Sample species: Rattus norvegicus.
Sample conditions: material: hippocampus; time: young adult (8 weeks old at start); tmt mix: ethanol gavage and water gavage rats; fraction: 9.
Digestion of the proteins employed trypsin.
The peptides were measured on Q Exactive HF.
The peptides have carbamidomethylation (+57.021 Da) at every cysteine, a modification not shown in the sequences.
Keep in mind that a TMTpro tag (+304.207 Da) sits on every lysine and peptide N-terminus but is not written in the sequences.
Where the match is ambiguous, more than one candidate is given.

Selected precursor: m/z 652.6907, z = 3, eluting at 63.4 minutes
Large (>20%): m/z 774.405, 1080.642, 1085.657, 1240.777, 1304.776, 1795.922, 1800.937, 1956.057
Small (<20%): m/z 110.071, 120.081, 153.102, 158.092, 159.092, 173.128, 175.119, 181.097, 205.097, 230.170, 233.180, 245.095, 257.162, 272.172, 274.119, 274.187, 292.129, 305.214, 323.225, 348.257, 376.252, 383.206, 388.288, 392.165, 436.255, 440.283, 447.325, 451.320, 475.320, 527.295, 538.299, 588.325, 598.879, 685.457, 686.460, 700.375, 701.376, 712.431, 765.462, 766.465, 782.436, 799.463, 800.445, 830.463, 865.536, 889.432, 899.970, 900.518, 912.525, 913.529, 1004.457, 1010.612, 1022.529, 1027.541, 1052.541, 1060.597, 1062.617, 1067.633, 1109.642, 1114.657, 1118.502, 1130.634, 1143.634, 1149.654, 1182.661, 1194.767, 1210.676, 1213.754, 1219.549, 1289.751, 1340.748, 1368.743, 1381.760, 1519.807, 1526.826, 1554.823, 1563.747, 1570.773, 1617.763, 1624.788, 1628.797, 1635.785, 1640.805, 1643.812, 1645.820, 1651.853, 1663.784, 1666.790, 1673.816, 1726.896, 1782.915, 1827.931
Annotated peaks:
y1+ 175.119
y2+ 274.187
y4+ 588.325
y5+ 774.405
y6+ 889.432
y7+ 1004.457
y8+ 1118.502
y9+ 1219.549
b4+ 1067.633
b5+ 1182.661
b6+ 1368.743
b7+ 1554.823
y1-NH3+ 158.092
y2-NH3+ 257.162
a6+ 1340.748
a7+ 1526.826
parent+ 1956.057
W immonium 159.092
intact tag 305.214
Peptide call: KTNDDWWQVR (90%)
Mods: only the fixed ones
Formula: C76[13C]14H136N20[15N]4O24
Precursor mass error: -0.4 ppm
Bonds covered: 9 of 9
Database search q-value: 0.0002
From protein: Rho GTPase-activating protein 12 (Arhgap12, A0A8I6AN18)
Location: 43-52
Organism: Rattus norvegicus
Neutral mass: 1955.050 Da
Order not fixed by the main ion series: none